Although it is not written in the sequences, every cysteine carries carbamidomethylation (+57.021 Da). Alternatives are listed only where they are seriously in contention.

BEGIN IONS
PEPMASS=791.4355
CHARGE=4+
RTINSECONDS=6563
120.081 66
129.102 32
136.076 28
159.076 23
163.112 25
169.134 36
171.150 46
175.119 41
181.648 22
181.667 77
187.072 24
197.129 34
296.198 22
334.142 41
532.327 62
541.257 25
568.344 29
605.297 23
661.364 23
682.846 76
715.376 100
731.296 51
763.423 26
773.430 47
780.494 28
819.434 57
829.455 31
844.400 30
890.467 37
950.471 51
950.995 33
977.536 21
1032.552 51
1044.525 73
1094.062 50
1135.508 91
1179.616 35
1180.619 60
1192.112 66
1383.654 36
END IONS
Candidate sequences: {"GVGAAVLIVPVVSTGEEDRPGAVVASAEPFLR": "90%"}
Mods: none | Calculated mass: 3161.7085 Da | Precursor error: +1.4 ppm | Bond coverage: 10 of 31 | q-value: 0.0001 | Organism: Mycobacterium tuberculosis
Explained peaks: 715.376 = y6-17, 1044.525 = y20^2, 1192.112 = y23^2, 120.081 = Imm-F, 532.327 = y4, 819.434 = y7, 950.471 = y18^2, 1094.062 = y21^2, 175.119 = y1, 890.467 = y8, 169.134 = internal-VP-28, 197.129 = internal-VP, 129.102 = a2, 568.344 = b7, 780.494 = b9, 187.072 = internal-GE, 661.364 = y5, 159.076 = internal-TG, 296.198 = internal-VPV

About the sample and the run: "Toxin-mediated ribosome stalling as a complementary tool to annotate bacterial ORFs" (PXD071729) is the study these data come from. The biological material was derived from Mycobacterium tuberculosis H37Rv. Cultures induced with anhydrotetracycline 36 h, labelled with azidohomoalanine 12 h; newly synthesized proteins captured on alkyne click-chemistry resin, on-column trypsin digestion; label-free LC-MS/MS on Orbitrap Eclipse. The enzyme used for digestion was trypsin. The mass spectrometer used for acquisition was Orbitrap Eclipse.